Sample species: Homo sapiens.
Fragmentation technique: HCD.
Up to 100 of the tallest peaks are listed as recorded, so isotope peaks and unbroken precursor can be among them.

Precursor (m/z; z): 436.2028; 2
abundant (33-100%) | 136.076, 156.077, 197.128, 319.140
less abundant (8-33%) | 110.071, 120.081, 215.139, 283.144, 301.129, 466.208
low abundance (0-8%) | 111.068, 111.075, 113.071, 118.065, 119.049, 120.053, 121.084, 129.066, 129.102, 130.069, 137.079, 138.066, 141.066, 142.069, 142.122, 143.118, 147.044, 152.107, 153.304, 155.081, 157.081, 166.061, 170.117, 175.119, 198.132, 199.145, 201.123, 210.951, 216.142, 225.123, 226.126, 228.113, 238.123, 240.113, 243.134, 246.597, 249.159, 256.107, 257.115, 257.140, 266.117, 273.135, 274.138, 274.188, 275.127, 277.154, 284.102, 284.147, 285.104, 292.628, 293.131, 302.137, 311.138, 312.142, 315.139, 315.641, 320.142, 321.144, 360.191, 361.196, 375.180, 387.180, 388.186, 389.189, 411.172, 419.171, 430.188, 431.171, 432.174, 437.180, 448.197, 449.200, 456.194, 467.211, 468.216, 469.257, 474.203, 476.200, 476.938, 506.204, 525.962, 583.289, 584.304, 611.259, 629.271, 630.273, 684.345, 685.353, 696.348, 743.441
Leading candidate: ELYFYH
Conf.: probable
PTMs: none
Chemical formula: C44H54N8O11
Monoisotopic mass: 870.3912 Da
Taxon: Homo sapiens
Observed mass: 870.391 Da
Assigned peaks: 110.071 [imm(H)]; 111.075 [imm(H)+i]; 120.081 [imm(F)]; 121.084 [imm(F)+i]; 136.076 [imm(Y)]; 137.079 [imm(Y)+i]; 138.066 [y_1-H2O]; 156.077 [y_1]; 157.081 [y_1+i]; 215.139 [a_2]; 216.142 [a_2+i]; 225.123 [b_2-H2O]; 226.126 [b_2-H2O+i]; 243.134 [b_2]; 249.159 [internal LY-CO]; 277.154 [internal LY]; 283.144 [internal YF-CO]; 284.147 [internal YF-CO+i]; 301.129 [y_2-H2O]; 311.138 [internal YF]; 312.142 [internal YF+i]; 315.139 [y_4^2]; 315.641 [y_4^2+i]; 319.140 [y_2]; 320.142 [y_2+i]; 321.144 [y_2+2i]; 388.186 [b_3-H2O]; 389.189 [b_3-H2O+i]; 448.197 [y_3-H2O]; 449.200 [y_3-H2O+i]; 466.208 [y_3]; 467.211 [y_3+i]; 468.216 [y_3+2i]; 474.203 [internal YFY]; 611.259 [y_4-H2O]; 629.271 [y_4]; 630.273 [y_4+i]